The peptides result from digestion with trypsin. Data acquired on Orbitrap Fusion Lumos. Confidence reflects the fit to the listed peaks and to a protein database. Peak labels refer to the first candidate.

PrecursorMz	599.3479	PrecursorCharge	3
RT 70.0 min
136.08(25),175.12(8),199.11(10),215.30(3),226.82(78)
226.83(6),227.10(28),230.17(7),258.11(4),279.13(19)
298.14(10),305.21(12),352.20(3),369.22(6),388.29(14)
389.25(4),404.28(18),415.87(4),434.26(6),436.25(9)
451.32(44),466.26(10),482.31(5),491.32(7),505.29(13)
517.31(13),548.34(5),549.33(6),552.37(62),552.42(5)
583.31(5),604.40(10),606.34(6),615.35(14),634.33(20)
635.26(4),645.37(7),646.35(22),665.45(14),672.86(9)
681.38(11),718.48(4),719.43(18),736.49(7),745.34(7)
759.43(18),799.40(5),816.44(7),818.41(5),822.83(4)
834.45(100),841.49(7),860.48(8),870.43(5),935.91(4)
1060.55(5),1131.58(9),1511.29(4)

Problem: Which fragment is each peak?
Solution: 451.32 y1 | 552.37 y2 | 665.45 y3 | 736.49 y4 | 404.28 b1 | 491.32 b2 | 604.40 b3 | 719.43 b4 | 834.45 b5 | 1060.55 b7 | 1131.58 b8 | 718.48 y4-H2O | 816.44 b5-H2O | 298.14 int. PEA | 305.21 intact tag

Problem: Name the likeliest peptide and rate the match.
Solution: [TMTpro]-VSLDDPEALTK[TMTpro], 99%
Likely interfering peptide: [TMTpro]-MYPEEPVYLPPR, 3+, precursor 598.99. Ions: 175.12 y1 | 369.22 y3 | 482.31 y4 | 645.37 y5 | 841.49 y7